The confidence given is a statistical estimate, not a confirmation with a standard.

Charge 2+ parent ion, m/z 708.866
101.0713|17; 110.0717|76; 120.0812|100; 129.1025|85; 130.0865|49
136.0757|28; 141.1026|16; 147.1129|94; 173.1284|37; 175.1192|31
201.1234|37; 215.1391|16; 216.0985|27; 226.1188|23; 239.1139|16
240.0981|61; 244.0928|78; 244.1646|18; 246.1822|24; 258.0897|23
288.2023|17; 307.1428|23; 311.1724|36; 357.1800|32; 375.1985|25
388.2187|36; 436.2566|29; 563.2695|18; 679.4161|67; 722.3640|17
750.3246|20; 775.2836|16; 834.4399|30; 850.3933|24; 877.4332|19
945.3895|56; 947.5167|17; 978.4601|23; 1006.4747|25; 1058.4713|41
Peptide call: NTFDHC[Carbamidomethyl]LGLLVK (confidence 99%)
PTMs: carbamidomethylation on C6
Theoretical neutral mass: 1415.7231 Da
Share of listed intensity explained: 40%
Backbone bonds with an ion: 6 of 11
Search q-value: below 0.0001
Measured neutral mass: 1415.717 Da
Fragment matches: 110.07: imm. H; 120.08: imm. F; 129.10: y1-H2O+; 130.09: y1-NH3+; 147.11: y1+; 216.10: b2+; 246.18: y2+; 775.28: b6+; 945.39: b8+; 1058.47: b9+

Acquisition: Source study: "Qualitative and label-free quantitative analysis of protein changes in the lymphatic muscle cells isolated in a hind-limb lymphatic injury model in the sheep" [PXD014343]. The biological material was derived from Ovis aries. Sample details: material: primary lymphatic muscle cells (cultured); medium: DMEM high glucose with 10% fetal bovine serum; pooling: cells pooled from three sheep by leg of origin. The protease used was trypsin. Instrument: Q Exactive.